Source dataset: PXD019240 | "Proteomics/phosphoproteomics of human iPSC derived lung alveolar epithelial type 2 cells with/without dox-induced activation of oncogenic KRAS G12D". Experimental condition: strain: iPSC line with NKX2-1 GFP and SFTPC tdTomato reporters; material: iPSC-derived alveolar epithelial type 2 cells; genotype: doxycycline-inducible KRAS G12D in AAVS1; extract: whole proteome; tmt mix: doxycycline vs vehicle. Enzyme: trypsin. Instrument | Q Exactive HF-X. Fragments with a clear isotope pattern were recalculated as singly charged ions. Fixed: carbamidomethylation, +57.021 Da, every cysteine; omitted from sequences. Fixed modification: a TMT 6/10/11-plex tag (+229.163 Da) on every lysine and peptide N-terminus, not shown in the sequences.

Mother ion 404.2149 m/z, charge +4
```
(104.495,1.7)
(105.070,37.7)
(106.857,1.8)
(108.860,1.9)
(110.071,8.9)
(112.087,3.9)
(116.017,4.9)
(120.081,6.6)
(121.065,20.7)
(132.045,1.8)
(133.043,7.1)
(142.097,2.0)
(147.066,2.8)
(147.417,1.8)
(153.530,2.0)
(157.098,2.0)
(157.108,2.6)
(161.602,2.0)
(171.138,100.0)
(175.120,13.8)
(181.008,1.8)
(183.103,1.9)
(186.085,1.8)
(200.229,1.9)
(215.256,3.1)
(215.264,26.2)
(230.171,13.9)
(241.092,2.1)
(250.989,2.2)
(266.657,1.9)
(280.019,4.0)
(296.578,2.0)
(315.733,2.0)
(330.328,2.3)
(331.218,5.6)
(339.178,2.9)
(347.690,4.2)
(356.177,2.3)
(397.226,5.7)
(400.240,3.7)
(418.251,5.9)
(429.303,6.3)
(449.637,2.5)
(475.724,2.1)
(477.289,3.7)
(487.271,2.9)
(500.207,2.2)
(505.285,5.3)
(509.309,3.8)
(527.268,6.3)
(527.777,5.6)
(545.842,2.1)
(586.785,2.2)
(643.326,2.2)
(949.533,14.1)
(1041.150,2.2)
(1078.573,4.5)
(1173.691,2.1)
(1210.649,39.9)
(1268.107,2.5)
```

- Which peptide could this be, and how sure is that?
  TSSCGVVHRPER (near certain, 99%)

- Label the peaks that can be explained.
  110.071 = imm H, 112.087 = imm R-NH3, 133.043 = imm C(cam), 157.108 = y1-H2O, 175.120 = y1, 230.171 = whole tag, 331.218 = b1, 339.178 = y5-NH3++, 347.690 = y5++, 397.226 = y6++, 400.240 = b2-H2O, 418.251 = b2, 477.289 = a3, 487.271 = b3-H2O, 505.285 = b3, 949.533 = y8

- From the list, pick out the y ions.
  y1, y5, y6 and y8.